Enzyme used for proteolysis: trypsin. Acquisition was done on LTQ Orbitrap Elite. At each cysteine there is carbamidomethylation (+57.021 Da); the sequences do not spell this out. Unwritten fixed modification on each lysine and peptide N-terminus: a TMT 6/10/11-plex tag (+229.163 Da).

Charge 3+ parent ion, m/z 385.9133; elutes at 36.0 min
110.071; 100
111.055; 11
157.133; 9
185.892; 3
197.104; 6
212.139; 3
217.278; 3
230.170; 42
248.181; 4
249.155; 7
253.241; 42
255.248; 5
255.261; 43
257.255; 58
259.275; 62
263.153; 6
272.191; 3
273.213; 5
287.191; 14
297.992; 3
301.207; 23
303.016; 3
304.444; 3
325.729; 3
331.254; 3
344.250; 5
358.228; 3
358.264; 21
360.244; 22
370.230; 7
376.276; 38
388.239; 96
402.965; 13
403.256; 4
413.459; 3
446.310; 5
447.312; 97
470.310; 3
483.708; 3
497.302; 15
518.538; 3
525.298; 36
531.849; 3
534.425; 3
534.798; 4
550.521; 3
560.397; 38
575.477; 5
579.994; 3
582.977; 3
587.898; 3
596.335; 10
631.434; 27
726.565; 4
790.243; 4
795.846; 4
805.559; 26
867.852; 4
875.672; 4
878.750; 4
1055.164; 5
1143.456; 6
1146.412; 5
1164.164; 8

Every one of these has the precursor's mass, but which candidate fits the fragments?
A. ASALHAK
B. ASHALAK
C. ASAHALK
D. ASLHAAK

It is B, ASHALAK.

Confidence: near certain
Interpreted peaks:
immonium H: 110.071
y2: 447.312
b2: 388.239
tag ion: 230.170
y1: 376.276
y3: 560.397
b3: 525.298
y4: 631.434
b1: 301.207
a2: 360.244
y1-H2O: 358.264
a3: 497.302
b4: 596.335
b2-H2O: 370.230
b3^2: 263.153
a1: 273.213
y3-NH3^2: 272.191